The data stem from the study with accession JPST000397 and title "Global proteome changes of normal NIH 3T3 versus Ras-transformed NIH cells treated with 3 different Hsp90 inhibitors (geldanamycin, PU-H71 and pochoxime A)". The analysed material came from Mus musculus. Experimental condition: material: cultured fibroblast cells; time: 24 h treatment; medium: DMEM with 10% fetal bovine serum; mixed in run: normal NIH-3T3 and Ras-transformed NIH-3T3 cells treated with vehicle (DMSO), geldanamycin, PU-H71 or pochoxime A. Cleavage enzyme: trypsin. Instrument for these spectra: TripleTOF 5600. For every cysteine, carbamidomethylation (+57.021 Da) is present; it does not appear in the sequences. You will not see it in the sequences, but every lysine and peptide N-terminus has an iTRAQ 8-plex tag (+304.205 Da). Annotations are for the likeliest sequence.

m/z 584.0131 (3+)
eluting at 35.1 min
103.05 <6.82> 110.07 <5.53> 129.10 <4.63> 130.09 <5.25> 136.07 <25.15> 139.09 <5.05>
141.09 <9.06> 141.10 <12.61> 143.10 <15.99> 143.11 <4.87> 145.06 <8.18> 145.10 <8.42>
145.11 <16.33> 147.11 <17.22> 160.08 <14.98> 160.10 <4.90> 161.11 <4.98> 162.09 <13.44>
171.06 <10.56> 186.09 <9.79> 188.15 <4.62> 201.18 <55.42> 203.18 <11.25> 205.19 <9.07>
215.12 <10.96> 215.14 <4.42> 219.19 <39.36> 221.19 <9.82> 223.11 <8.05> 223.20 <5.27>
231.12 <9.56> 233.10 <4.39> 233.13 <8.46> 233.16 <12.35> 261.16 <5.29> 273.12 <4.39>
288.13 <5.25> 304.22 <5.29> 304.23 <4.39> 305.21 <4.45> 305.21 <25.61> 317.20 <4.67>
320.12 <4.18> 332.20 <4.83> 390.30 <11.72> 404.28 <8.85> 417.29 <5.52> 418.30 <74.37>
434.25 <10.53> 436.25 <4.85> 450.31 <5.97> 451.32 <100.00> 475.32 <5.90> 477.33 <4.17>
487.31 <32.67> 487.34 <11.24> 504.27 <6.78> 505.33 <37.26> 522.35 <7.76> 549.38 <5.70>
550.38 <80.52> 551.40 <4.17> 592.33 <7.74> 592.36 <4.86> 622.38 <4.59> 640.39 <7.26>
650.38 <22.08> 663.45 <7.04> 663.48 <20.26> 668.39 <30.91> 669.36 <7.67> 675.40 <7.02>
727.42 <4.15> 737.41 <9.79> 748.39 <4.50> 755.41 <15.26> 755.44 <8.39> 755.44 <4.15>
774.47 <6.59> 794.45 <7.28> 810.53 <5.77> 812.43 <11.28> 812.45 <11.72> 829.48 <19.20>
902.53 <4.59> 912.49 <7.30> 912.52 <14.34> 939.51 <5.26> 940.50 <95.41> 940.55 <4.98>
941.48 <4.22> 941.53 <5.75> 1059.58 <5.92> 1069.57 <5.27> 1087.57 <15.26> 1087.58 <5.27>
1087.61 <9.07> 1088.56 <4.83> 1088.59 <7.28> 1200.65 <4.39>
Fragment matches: [(136.07, "imm. Y"), (145.06, "SG internal"), (186.09, "GQ internal"), (233.16, "FL-CO internal"), (261.16, "FL internal"), (273.12, "SGQ internal"), (305.21, "tag ion"), (390.30, "a1"), (418.30, "b1"), (451.32, "y1"), (477.33, "a2"), (487.31, "b2-H2O"), (505.33, "b2"), (550.38, "y2"), (640.39, "a3"), (650.38, "b3-H2O"), (668.39, "b3"), (737.41, "b4-H2O"), (755.41, "b4"), (810.53, "y4"), (812.45, "b5"), (940.50, "b6"), (1087.57, "b7"), (1200.65, "b8")]
Likeliest peptide: ISYSGQFLVK
Probability: 0.99
Modified residues: only the fixed ones; Elemental formula: C68[13C]14H132N18[15N]2O21; Theoretical neutral mass: 1749.0286 Da; Precursor error: -6.4 ppm; Explained intensity: 50%; Cleavages seen: 9 of 9; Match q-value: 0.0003; Taxon: Mus musculus